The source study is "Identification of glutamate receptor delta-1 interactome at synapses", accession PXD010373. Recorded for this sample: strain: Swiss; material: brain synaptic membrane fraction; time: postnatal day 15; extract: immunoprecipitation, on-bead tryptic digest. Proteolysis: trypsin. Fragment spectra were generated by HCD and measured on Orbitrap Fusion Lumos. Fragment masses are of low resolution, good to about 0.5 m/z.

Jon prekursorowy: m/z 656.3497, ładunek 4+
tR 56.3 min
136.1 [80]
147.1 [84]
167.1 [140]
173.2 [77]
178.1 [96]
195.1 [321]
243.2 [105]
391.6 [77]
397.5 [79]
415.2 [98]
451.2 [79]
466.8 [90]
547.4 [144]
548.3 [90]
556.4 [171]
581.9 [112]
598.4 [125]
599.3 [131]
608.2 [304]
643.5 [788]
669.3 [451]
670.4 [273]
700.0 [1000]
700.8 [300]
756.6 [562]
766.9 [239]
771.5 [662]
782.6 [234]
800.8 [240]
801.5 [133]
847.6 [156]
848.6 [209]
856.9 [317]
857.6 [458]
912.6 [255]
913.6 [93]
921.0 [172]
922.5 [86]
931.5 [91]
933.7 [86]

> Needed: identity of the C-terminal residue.
Arginine, R.

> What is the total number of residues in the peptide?
It has 22 residues.

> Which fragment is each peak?
391.6	b7^2
415.2	y6^2
451.2	b4
556.4	b10^2
598.4	b5
608.2	y9^2
643.5	y10^2
669.3	b6 or b12^2
700.0	y11^2
756.6	y12^2
782.6	b7
856.9	y14^2
921.0	y15^2

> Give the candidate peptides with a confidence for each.
1. IHAEFALQNSLLAQEEQRQLQR (prob. 0.99)

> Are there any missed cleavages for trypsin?
1 missed: after R18.